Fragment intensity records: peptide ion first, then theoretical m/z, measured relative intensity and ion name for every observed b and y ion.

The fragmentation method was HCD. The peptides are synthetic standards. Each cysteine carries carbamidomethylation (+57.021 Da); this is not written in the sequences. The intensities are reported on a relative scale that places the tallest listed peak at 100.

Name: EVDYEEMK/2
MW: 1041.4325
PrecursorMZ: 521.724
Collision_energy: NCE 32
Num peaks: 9
147.113 42 y1
229.118 4 b2
278.153 44 y2
350.155 5 y5^2
407.196 24 y3
536.238 57 y4
699.302 39 y5
814.329 100 y6
913.397 7 y7

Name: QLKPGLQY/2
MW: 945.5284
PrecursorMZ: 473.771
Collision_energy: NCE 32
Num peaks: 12
182.081 100 y1
242.150 16 b2
310.140 13 y2
370.245 2 b3
383.235 10 b7^2
467.298 1 b4
524.319 21 b5
577.298 29 y5
637.403 34 b6
705.393 37 y6
765.462 8 b7
818.477 4 y7

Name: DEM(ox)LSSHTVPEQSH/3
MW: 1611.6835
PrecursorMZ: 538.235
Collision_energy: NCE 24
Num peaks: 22
156.077 12 y1
243.109 6 y2
245.077 28 b2
299.135 42 y5^2
348.669 1 y6^2
371.167 4 y3
392.112 28 b3
408.663 4 b7^2
459.187 17 b8^2
467.723 6 y8^2
500.210 8 y4
505.196 5 b4
508.721 9 b9^2
511.239 14 y9^2
554.755 33 y10^2
597.263 100 y5
611.297 53 y11^2
684.814 65 y12^2
696.331 5 y6
797.379 6 y7
917.367 8 b8
1016.435 5 b9

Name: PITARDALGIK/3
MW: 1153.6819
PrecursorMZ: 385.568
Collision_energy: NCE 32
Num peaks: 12
147.113 100 y1
159.113 9 y3^2
211.144 20 b2
260.197 12 y2
317.218 18 y3
327.682 8 b6^2
363.201 17 b7^2
472.780 99 y9^2
501.340 7 y5
529.322 91 y10^2
616.366 8 y6
895.500 50 b9

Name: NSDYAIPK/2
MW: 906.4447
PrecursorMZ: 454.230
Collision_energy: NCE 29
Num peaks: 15
147.113 7 y1
202.082 12 b2
244.166 100 y2
296.179 2 y5^2
317.109 3 b3
353.692 1 y6^2
357.250 10 y3
397.208 1 y7^2
428.287 11 y4
480.173 2 b4
551.210 3 b5
591.350 14 y5
664.294 1 b6
706.377 12 y6
793.409 7 y7

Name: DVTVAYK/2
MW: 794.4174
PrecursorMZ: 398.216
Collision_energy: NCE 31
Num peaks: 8
147.113 46 y1
215.103 28 b2
310.176 75 y2
316.150 8 b3
381.213 79 y3
480.282 34 y4
581.329 100 y5
680.398 2 y6

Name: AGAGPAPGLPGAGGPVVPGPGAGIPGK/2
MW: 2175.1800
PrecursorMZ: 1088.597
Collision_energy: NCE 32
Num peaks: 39
147.113 4 y1
204.134 6 y2
257.124 3 b4
301.187 59 y3
354.177 10 b5
414.271 3 y4
425.214 15 b6
471.293 4 y5
542.330 1 y6
579.289 6 b8
630.359 5 y15^2
692.373 33 b9
696.404 10 y8
742.915 11 y18^2
753.425 4 y9
789.425 4 b10
799.457 1 y19^2
846.447 3 b11
850.478 100 y10
876.494 13 y21^2
917.484 5 b12
949.547 10 y11
960.539 2 y23^2
974.505 2 b13
989.049 1 y24^2
1024.568 1 y25^2
1031.527 3 b14
1048.615 1 y12
1145.668 5 y13
1202.689 4 y14
1227.648 4 b16
1259.711 7 y15
1326.716 10 b17
1330.748 2 y16
1387.769 2 y17
1484.822 40 y18
1597.906 1 y19
1654.927 1 y20
1751.980 7 y21

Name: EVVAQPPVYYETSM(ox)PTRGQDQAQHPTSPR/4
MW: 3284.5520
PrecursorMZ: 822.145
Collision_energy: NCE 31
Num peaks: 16
175.119 10 y1
229.118 100 b2
328.187 46 b3
399.224 22 b4
527.282 17 b5
557.304 46 y5
694.363 20 y6
822.708 20 y21^3
838.417 34 y15^2
888.082 14 y23^3
955.450 10 y17^2
1005.974 16 y18^2
1021.517 34 y9
1070.495 23 y19^2
1152.027 20 y20^2
1233.559 17 y21^2

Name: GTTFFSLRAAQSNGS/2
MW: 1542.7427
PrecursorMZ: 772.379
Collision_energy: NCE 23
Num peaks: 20
106.050 8 y1
260.124 11 b3
277.114 27 y3
364.146 64 y4
407.193 23 b4
492.205 56 y5
590.809 13 b11^2
641.293 22 b6
691.347 16 b13^2
743.868 49 y14^2
754.377 61 b7
790.380 18 y8
903.464 23 y9
910.478 51 b8
981.515 25 b9
990.496 45 y10
1052.552 76 b10
1137.565 42 y11
1180.611 100 b11
1267.643 41 b12

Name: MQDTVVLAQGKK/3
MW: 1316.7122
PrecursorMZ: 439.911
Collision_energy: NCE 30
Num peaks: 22
147.113 13 y1
260.106 21 b2
266.166 6 y5^2
275.208 8 y2
322.708 13 y6^2
332.229 23 y3
372.242 7 y7^2
375.133 14 b3
421.777 5 y8^2
460.288 23 y4
472.300 4 y9^2
476.181 20 b4
529.814 11 y10^2
531.325 91 y5
575.249 21 b5
593.843 5 y11^2
644.409 100 y6
674.318 10 b6
743.477 56 y7
842.546 13 y8
943.594 7 y9
1058.620 3 y10

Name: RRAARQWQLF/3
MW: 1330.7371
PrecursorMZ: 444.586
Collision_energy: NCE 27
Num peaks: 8
157.108 4 b2^2
166.086 100 y1
306.196 5 b5^2
370.225 7 b6^2
439.238 71 y6^2
463.265 28 b7^2
527.294 59 b8^2
583.836 43 b9^2